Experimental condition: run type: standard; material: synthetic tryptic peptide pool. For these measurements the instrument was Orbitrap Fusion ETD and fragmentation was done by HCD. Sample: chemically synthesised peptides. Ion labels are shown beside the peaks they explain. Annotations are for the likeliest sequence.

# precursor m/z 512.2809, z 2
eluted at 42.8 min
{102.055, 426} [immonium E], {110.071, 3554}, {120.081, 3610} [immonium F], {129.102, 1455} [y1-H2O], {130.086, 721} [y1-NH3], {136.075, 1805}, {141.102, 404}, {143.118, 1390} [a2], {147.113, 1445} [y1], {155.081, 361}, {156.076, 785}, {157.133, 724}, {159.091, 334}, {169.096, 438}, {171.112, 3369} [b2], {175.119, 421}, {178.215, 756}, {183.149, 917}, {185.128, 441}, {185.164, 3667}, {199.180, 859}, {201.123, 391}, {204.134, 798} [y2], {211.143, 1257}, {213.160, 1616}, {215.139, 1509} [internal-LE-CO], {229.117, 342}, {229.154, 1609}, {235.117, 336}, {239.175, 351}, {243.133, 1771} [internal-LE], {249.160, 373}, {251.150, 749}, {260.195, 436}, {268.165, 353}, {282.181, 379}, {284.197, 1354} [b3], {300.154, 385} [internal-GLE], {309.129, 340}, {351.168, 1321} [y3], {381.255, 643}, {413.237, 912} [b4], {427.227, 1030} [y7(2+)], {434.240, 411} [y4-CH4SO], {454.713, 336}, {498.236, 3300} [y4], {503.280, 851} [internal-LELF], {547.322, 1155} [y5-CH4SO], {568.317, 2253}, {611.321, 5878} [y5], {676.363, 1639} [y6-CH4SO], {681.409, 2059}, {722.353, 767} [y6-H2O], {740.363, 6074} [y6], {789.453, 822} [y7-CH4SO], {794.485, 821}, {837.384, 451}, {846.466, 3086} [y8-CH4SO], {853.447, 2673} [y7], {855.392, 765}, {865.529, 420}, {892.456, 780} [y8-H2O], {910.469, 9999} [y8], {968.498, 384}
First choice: IGLELFM(+15.99)GK - very high
Mods: oxidation on M7; Elemental formula: C47H78N10O13S; Calculated mass: 1022.5471 Da; Matched intensity: 65%; Peptide ends: one end was not made by the enzyme